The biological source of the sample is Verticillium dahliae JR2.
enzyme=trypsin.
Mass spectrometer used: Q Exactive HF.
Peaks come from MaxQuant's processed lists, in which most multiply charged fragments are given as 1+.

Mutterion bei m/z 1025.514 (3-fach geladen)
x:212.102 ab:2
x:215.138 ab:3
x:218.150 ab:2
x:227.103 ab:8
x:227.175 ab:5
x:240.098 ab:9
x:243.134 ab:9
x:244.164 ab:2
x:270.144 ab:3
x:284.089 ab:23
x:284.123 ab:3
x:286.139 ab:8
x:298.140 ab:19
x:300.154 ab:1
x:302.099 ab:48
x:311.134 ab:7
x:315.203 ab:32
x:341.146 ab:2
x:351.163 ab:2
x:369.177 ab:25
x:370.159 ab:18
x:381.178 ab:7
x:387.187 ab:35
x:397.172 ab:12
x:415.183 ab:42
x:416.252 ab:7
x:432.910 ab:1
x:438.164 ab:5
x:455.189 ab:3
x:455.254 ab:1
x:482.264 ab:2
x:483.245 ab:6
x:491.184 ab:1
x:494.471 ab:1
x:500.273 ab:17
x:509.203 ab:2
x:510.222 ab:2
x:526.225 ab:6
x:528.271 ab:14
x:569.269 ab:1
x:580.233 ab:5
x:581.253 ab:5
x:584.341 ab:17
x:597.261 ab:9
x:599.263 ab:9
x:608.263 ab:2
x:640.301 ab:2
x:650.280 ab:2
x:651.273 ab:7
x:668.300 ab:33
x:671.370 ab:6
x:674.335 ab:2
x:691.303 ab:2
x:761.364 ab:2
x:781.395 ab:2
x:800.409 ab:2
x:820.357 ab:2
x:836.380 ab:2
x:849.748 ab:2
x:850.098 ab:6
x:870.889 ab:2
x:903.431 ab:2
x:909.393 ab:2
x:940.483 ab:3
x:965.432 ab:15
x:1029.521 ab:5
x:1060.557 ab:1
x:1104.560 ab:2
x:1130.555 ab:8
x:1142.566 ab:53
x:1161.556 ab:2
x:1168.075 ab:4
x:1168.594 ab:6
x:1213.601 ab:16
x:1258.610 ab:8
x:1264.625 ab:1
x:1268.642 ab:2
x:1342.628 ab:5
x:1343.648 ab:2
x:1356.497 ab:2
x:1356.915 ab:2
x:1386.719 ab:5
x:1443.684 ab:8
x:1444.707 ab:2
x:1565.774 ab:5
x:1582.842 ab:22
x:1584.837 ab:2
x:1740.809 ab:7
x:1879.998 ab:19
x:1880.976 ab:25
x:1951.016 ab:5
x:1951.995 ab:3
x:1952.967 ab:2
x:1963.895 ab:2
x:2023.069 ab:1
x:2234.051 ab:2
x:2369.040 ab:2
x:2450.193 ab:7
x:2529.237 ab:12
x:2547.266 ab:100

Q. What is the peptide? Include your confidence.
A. EGDILPNGAN[Deamidated]AAAPAEPVKQTTQESPATPAK
Reliability: 90%

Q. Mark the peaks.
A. 212.10 int. PN; 218.15 y2; 227.10 int. EP; 227.18 int. IL; 270.14 int. PAT; 284.09 b3-H2O; 286.14 int. GDI; 298.14 int. PAE; 302.10 b3; 315.20 y3; 369.18 int. APAE; 387.19 a4; 397.17 b4-H2O; 415.18 b4; 416.25 y4; 455.19 int. PNGAN[Deamidated]; 500.27 a5; 526.23 int. PNGAN[Deamidated]A; 528.27 b5; 584.34 y6; 671.37 y7; 800.41 y8; 940.48 y18(2+); 965.43 b10-NH3; 1029.52 y10; 1104.56 y22(2+); 1130.56 y11; 1168.59 y24(2+); 1258.61 y12; 1386.72 y13; 1444.71 y29(2+); 1582.84 y15; 1880.00 y18; 1951.02 y19; 2450.19 y25; 2529.24 y26-H2O; 2547.27 y26

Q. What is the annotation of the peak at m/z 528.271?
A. Assignment for m/z 528.271: b5, i.e. the first 5 residues (EGDIL), charge 1+.